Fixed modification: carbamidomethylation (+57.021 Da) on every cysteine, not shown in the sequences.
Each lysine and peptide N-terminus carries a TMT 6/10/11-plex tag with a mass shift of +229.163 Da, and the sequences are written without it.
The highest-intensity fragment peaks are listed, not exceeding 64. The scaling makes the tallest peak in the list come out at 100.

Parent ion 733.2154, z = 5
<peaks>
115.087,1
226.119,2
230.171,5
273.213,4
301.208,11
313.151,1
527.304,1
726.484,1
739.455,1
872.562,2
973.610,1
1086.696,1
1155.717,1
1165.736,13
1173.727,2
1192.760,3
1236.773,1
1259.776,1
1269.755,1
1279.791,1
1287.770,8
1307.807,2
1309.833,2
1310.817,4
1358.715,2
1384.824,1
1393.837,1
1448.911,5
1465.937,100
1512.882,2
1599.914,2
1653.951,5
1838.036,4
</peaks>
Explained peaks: 230.17: whole tag, 273.21: a1, 301.21: b1, 313.15: internal PQS, 872.56: b4, 973.61: b5, 1086.70: b6, 1155.72: b7-H2O, 1173.73: b7, 1192.76: y6, 1259.78: a8, 1269.76: b8-H2O, 1279.79: y7, 1287.77: b8, 1384.82: b9, 1393.84: y8, 1512.88: b10, 1599.91: b11, 1653.95: y10, 1838.04: y12
Peptide: AVKDTLSNPQSPQPSPYNSPKPQHK [0.99]
Chemical formula: C152[13C]16H269N39[15N]4O47
Calculated monoisotopic mass: 3661.0399 Da
Precursor mass error: +0.2 ppm
Explained intensity: 30%
Backbone bonds with an ion: 14 of 24
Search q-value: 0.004
Precursor neutral mass: 3661.041 Da

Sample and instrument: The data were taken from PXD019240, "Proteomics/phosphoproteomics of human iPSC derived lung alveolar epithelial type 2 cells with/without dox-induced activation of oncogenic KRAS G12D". Source organism: Homo sapiens. Sample conditions: strain: iPSC line with NKX2-1 GFP and SFTPC tdTomato reporters; material: iPSC-derived alveolar epithelial type 2 cells; genotype: doxycycline-inducible KRAS G12D in AAVS1; extract: whole proteome; tmt mix: doxycycline vs vehicle. Digestion of the proteins employed trypsin. Acquired on Q Exactive HF-X. Note that fragments of known charge are reported as if singly charged.